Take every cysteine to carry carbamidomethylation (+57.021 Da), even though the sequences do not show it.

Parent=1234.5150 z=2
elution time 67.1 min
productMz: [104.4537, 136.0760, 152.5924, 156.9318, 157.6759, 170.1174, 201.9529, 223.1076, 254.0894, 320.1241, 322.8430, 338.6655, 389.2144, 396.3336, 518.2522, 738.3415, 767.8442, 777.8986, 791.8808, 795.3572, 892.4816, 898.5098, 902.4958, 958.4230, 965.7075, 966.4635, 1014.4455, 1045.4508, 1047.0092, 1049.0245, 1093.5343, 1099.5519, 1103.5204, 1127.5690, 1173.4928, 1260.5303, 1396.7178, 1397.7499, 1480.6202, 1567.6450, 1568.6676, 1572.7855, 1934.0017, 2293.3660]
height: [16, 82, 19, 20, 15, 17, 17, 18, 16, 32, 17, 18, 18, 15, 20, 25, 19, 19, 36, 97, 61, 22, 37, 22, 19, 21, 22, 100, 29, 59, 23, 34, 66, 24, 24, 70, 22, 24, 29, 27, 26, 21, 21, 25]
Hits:
- YSSYGQSQSGYSQSYGGYENQK, 90%
Mods: none
Molecular formula: C106H146N28O41
Precursor mass error: -1.9 ppm
Intensity explained: 41%
Cleavages seen: 10 of 21
Protein match: TATA-binding protein-associated factor 2N (TAF15, Q92804)
Location: 53-74
Protein's organism: Homo sapiens
Observed mass: 2467.015 Da
Residues the ladder does not order: Y1-Q8, G10-Y11, G17-Y18, N20-K22
Fragment matches: y3+ at 389.21; y4+ at 518.25; y6+ at 738.34; y7+ at 795.36; y8+ at 958.42; y9+ at 1045.45; y10+ at 1173.49; y11+ at 1260.53; y13+ at 1480.62; y14+ at 1567.65; b3-H2O+ at 320.12; a2+ at 223.11; imm(Y) at 136.08

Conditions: The biological material was derived from Homo sapiens. The study asks how similar mesenchymal stem cells derived from human embryonic stem cells are to bone marrow-derived mesenchymal stem cells, using the parental embryonic stem cells as reference, by RNA-seq and SILAC proteomics. For proteomics, the three cell types were SILAC-labelled (light, medium, heavy) and mixed 1:1:1. Each mix was split into cytosolic, nuclear and chromatin-bound fractions in three replicates, and each was analysed in 12 peptide fractions. Fragmentation was carried out by HCD.